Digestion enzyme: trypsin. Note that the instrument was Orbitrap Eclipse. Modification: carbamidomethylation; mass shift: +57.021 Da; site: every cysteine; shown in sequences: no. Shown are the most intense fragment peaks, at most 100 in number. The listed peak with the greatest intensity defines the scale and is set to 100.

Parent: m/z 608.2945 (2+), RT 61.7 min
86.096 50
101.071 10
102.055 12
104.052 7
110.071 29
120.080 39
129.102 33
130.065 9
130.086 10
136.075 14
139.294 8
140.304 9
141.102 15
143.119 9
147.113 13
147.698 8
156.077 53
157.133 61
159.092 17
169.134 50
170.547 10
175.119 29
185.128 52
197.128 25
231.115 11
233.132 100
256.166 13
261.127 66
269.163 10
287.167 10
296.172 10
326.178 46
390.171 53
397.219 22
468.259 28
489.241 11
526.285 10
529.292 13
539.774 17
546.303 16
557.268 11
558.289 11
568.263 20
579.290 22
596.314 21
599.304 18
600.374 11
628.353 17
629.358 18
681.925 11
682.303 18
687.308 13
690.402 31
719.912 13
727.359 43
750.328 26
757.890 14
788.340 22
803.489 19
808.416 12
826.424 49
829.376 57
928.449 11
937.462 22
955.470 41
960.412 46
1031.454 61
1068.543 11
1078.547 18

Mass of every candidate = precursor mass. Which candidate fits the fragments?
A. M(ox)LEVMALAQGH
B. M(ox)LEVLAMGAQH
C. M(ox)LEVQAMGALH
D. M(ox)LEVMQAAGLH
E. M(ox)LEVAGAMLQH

Option: D; peptide: M(ox)LEVMQAAGLH.

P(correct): 99%
Interpreted peaks:
y1+ +H 156.077
y2+ +L 269.163
y3+ +G 326.178
y4+ +A 397.219
y5+ +A 468.259
y6+ +Q 596.314
y7+ +M 727.359
y8+ +V 826.424
y9+ +E 955.470
y10+ +L 1068.543
b2+ +M(ox)L 261.127
b3+ +E 390.171
b4+ +V 489.241
y6-NH3+ 579.290
y9-H2O+ 937.462
b2-CH4SO+ 197.128
a2+ 233.132
internal VM 231.115
L/I immonium 86.096
Q immonium 101.071
E immonium 102.055
M immonium 104.052
H immonium 110.071